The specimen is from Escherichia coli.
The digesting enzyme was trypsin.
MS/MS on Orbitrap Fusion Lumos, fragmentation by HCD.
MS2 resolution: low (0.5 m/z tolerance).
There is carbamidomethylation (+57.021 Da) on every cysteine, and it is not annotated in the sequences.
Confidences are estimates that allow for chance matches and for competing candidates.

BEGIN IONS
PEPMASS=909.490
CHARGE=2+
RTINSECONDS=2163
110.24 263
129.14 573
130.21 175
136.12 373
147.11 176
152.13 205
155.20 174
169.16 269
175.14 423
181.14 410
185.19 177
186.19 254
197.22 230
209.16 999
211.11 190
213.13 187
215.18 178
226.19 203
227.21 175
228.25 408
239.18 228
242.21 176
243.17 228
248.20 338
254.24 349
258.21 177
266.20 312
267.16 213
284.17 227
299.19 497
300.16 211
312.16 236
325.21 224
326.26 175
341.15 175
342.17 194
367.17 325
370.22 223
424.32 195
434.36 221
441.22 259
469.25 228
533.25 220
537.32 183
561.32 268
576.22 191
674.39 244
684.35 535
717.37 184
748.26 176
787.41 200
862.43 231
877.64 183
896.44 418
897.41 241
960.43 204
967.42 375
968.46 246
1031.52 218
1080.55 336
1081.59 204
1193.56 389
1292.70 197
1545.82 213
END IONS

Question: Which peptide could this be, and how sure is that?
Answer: HAGPVVLIAPDM(+15.99)QNALR
Reliability: firm
Not ruled out: none

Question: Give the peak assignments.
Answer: 175.14 -> y1, 181.14 -> a2, 209.16 -> b2, 248.20 -> b3-H2O, 266.20 -> b3, 341.15 -> y3-H2O, 342.17 -> y3-NH3, 434.36 -> a5, 533.25 -> a6, 561.32 -> b6, 674.39 -> b7, 748.26 -> y6, 787.41 -> b8, 960.43 -> y8, 1031.52 -> y9

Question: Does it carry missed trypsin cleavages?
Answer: There are none.

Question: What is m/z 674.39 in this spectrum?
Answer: m/z 674.39 is identified as b7, representing the first 7 residues (HAGPVVL), charge 1+.

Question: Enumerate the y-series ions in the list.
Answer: y1, y6, y8 and y9.